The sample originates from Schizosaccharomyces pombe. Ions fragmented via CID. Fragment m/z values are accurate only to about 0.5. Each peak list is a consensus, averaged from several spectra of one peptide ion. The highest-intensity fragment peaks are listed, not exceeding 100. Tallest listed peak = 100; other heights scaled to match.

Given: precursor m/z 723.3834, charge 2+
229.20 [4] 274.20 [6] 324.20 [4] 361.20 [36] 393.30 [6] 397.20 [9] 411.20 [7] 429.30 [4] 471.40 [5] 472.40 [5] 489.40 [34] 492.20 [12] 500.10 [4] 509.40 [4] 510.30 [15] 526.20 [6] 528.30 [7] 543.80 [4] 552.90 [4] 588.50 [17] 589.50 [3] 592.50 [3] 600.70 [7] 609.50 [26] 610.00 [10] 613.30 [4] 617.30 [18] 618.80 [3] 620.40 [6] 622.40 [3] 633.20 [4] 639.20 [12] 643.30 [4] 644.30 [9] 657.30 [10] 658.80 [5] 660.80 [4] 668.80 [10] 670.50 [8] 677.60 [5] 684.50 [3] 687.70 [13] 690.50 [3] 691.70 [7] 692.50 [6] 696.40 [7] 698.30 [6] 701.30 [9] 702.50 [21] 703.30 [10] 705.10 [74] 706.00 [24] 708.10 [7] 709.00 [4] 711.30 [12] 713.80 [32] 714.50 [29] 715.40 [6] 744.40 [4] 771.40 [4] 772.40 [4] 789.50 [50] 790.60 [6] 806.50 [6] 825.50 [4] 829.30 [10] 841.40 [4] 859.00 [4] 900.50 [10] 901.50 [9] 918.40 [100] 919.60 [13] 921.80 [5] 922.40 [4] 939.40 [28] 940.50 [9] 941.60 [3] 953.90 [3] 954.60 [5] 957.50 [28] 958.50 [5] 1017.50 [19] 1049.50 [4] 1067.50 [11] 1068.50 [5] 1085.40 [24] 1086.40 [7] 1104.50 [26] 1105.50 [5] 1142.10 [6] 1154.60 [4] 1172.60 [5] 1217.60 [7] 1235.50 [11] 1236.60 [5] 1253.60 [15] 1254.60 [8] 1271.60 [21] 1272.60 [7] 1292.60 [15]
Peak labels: y2 +VR at 274.20, y3 +S at 361.20, y4 +Q at 489.40, y6 +NV at 702.50, y7 +S at 789.50, y8 +E at 918.40, y9 +V at 1017.50, y10 +S at 1104.50, y11 +L at 1217.60, y11++ at 609.50, y12++ +V at 658.80, b2 +EV at 229.20, b4 +LS at 429.30, b5 +V at 528.30, b6 +E at 657.30, b7 +S at 744.40, b9 +NV at 957.50, b10 +Q at 1085.40, b11 +S at 1172.60, b12 +V at 1271.60, y7-H2O at 771.40, y7-NH3 at 772.40, y8-H2O at 900.50, b3-H2O at 324.20, b4-H2O at 411.20, b5-H2O at 510.30, b8-NH3 at 841.40, b9-H2O at 939.40, b10-H2O at 1067.50, b11-H2O at 1154.60, b12-H2O at 1253.60, precursor-H2O++ at 714.50, y7 13C at 790.60, y8 13C at 919.60, b9-H2O 13C at 940.50, b9 13C at 958.50, b10 13C at 1086.40, y10 13C at 1105.50, b12 13C at 1272.60
Putative peptide: EVLSVESNVQSVR
Probability: 0.99
Other candidates: none close
Modified residues: none | Elemental formula: C60H104N18O23 | Theoretical neutral mass: 1444.7522 Da | Intensity explained: 54% | Source protein: Minor serine/threonine-protein phosphatase PP2A-1 catalytic subunit (ppa1, P23635) | Protein's organism: Schizosaccharomyces pombe | Residues whose order the peaks leave open: N8-V9